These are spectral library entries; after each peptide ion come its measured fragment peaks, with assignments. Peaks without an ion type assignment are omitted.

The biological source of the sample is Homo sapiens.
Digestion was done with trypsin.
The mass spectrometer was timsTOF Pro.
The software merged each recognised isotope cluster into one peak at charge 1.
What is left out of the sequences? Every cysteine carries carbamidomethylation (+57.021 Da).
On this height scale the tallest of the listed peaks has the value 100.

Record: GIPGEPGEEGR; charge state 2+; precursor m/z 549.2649
454.227	2	b5
490.228	3	y4
547.243	3	y5
644.300	59	y6
773.340	3	y7
812.362	1	y8-H2O
830.366	23	y8
909.405	4	y9-H2O
927.418	100	y9
Reliability: almost certain, 99%

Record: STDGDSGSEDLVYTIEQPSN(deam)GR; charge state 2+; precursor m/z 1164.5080
434.197	1	y4
476.159	3	b5
531.251	34	y5
563.192	1	b6
659.309	15	y6
707.246	3	b8
788.356	15	y7
818.284	2	b9-H2O
901.436	12	y8
918.416	1	y17-NH3²⁺
933.299	1	b10-H2O
951.329	2	b10
1002.489	12	y9
1012.971	2	y19²⁺
1036.412	2	a11
1046.395	2	b11-H2O
1064.404	3	b11
1145.470	3	b12-H2O
1264.624	4	y11
2328.017	100	precursor
Reliability: highly likely, 95%